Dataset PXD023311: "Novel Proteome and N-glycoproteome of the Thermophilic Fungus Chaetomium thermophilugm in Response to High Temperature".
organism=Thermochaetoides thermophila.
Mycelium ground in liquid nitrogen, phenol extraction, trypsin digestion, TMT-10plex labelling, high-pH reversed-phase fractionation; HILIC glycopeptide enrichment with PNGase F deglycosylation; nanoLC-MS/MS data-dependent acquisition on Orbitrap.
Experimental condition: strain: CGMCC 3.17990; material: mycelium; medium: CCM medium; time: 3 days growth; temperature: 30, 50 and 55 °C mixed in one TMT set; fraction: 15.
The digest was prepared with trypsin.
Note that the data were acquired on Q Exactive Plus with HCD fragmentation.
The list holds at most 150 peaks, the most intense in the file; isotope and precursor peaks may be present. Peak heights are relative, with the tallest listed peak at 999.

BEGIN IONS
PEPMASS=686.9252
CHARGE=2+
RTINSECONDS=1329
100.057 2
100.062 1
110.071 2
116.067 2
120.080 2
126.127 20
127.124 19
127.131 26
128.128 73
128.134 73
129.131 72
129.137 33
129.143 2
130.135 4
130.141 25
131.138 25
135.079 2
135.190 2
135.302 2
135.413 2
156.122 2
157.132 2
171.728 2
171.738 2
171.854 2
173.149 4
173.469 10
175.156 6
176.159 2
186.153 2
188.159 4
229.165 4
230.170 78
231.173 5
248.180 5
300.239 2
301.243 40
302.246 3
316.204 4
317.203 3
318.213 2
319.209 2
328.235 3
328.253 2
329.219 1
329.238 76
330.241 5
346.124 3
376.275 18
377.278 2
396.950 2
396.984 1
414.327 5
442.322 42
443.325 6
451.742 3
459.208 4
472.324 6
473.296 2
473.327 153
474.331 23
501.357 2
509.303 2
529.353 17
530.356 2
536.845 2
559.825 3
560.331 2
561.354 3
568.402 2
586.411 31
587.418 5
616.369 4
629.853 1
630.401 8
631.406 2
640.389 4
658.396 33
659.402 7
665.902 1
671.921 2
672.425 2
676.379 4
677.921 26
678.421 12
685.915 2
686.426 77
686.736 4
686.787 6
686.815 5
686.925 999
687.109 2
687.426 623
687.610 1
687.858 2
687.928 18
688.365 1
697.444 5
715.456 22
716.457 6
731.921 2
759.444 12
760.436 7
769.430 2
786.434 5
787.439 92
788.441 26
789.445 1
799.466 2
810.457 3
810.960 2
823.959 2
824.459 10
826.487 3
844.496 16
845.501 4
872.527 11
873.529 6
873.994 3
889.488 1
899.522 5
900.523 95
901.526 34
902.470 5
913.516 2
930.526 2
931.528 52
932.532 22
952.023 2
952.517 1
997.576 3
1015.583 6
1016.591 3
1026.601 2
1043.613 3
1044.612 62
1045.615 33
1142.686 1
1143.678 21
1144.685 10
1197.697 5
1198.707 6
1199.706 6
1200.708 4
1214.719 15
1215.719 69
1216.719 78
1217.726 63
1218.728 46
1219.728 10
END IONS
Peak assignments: 126.127 [reporter]; 127.124 [reporter]; 127.131 [reporter]; 128.128 [reporter]; 128.134 [reporter]; 129.131 [reporter]; 129.137 [reporter]; 129.143 [reporter]; 130.135 [reporter]; 130.141 [reporter]; 131.138 [reporter]; 230.170 [whole tag]; 231.173 [whole tag isotope]; 301.243 [a1]; 302.246 [a1 isotope]; 329.238 [b1]; 330.241 [b1 isotope]; 346.124 [internal SEE]; 376.275 [y1]; 377.278 [y1 isotope]; 414.327 [a2]; 442.322 [b2]; 443.325 [b2 isotope]; 459.208 [internal LSEE]; 473.327 [y2]; 474.331 [y2 isotope]; 501.357 [a3]; 529.353 [b3]; 530.356 [b3 isotope]; 568.402 [y3-H2O]; 586.411 [y3]; 587.418 [y3 isotope]; 630.401 [a4]; 631.406 [a4 isotope]; 640.389 [b4-H2O]; 658.396 [b4]; 659.402 [b4 isotope]; 677.921 [parent-H2O 2+]; 678.421 [parent-H2O 2+ isotope]; 686.925 [parent 2+]; 687.426 [parent 2+ isotope]; 687.928 [parent 2+ 2nd isotope]; 697.444 [y4-H2O]; 715.456 [y4]; 716.457 [y4 isotope]; 759.444 [a5]; 769.430 [b5-H2O]; 787.439 [b5]; 788.441 [b5 isotope]; 789.445 [b5 2nd isotope]; 826.487 [y5-H2O]; 844.496 [y5]; 845.501 [y5 isotope]; 872.527 [a6]; 873.529 [a6 isotope]; 900.523 [b6]; 901.526 [b6 isotope]; 913.516 [y6-H2O]; 931.528 [y6]; 932.532 [y6 isotope]; 997.576 [b7]; 1026.601 [y7-H2O]; 1044.612 [y7]; 1045.615 [y7 isotope]
Best hit: (tmt)-VLSEELPK(tmt) - 99%
Monoisotopic mass: 1371.8379 Da | Precursor mass error: -1.5 ppm | Protein match: SH3b domain-containing protein (CTHT_0004310, G0RZV2) | Organism: Chaetomium thermophilum | Residues the ladder does not order: none